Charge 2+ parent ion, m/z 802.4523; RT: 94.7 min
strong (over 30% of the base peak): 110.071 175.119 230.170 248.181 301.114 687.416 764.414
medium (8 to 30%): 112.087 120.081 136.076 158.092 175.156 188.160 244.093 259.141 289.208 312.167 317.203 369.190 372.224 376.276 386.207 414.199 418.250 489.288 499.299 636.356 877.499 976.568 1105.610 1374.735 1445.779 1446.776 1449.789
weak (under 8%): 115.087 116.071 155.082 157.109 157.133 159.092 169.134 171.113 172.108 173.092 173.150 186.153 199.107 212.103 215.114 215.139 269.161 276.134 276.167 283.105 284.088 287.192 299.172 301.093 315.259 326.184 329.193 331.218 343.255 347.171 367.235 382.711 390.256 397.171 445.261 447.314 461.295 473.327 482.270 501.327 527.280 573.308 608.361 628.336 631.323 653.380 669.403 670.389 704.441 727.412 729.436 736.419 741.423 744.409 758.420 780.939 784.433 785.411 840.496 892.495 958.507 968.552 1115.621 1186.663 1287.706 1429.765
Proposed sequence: (tmt)-STAFQLVELGPGR
Confidence: very high, 99%
Not ruled out: nothing close
Modifications: a TMT 6/10/11-plex tag on the N-terminus | Share of listed intensity explained: 45% | Cleavages seen: 10 of 12 | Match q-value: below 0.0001 | Protein: Protein arginine methyltransferase NDUFAF7, mitochondrial (NDUFAF7, Q7L592) | Location: 115-127 | Stretches of unproven order: L9-G10, P11-G12
Marked peaks: 175.119 [y1 +R]; 329.193 [y3 +PG]; 499.299 [y5 +LG]; 628.336 [y6 +E]; 727.412 [y7 +V]; 840.496 [y8 +L]; 968.552 [y9 +Q]; 1115.621 [y10 +F]; 1186.663 [y11 +A]; 1287.706 [y12 +T]; 317.203 [b1 +(tmt)-S]; 418.250 [b2 +T]; 489.288 [b3 +A]; 636.356 [b4 +F]; 764.414 [b5 +Q]; 877.499 [b6 +L]; 976.568 [b7 +V]; 1105.610 [b8 +E]; 157.109 [y1-H2O]; 158.092 [y1-NH3]; 215.114 [y2-NH3]; 312.167 [y3-NH3]; 369.190 [y4-NH3]; 482.270 [y5-NH3]; 289.208 [a1]; 390.256 [a2]; 461.295 [a3]; 608.361 [a4]; 736.419 [a5]; 212.103 [int(GPG)]; 347.171 [int(AFQ)]; 112.087 [imm R-NH3]; 120.081 [imm F]; 230.170 [whole tag]

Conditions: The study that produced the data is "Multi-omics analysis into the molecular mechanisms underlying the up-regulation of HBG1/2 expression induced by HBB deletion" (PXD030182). Species sampled: Homo sapiens. The study asks how homozygous knockout of HBB in the human erythroid progenitor cell line HUDEP2 leads to up-regulation of HBG1/2 (fetal globin). Wild-type and HBB-knockout cells (three biological replicates each) were compared by ATAC-seq, RNA-seq, TMT-labelled proteomics and TiO2-enriched phosphoproteomics. Cleaved with trypsin. Acquisition details: instrument LTQ Orbitrap, fragmentation HCD.